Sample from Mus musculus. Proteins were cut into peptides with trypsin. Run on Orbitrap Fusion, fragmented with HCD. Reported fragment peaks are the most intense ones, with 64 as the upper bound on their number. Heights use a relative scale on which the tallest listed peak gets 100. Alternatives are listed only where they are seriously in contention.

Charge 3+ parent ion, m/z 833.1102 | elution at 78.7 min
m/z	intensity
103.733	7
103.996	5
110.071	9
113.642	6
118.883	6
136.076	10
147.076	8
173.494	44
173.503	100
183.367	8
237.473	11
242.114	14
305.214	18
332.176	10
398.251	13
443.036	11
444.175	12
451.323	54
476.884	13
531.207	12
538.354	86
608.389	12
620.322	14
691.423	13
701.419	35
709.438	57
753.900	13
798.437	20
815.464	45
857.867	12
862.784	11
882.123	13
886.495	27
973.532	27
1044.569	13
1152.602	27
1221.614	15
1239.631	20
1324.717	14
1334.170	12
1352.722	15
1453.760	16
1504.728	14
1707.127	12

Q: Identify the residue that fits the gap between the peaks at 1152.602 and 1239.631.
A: Here the gap is 87.029, a match for serine (S) with its residue mass of 87.032.

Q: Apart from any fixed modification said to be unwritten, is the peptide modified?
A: Yes. To be listed: a TMTpro tag on K21.

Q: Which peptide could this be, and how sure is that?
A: LQRPLTPGSSDSLTASANYSK[TMTpro]
Confidence: high
Also possible: -

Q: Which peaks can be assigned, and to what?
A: 451.323 (y1 +K[TMTpro]), 538.354 (y2 +S), 701.419 (y3 +Y), 815.464 (y4 +N), 886.495 (y5 +A), 973.532 (y6 +S), 1044.569 (y7 +A), 398.251 (b3 +LQR), 608.389 (b5 +PL), 709.438 (b6 +T), 1152.602 (b11), 1239.631 (b12 +S), 620.322 (b12²⁺), 1352.722 (b13 +L), 1453.760 (b14 +T), 798.437 (y4-NH3), 691.423 (b6-H2O), 1221.614 (b12-H2O), 753.900 (b15-H2O²⁺), 1324.717 (a13), 242.114 (internal-PGS), 444.175 (internal-PGSSD), 531.207 (internal-PGSSDS), 136.076 (Imm-Y), 305.214 (cleaved tag)

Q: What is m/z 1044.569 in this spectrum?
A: At m/z 1044.569 the ion is y7, which denotes the last 7 residues (ASANYSK), charge 1+.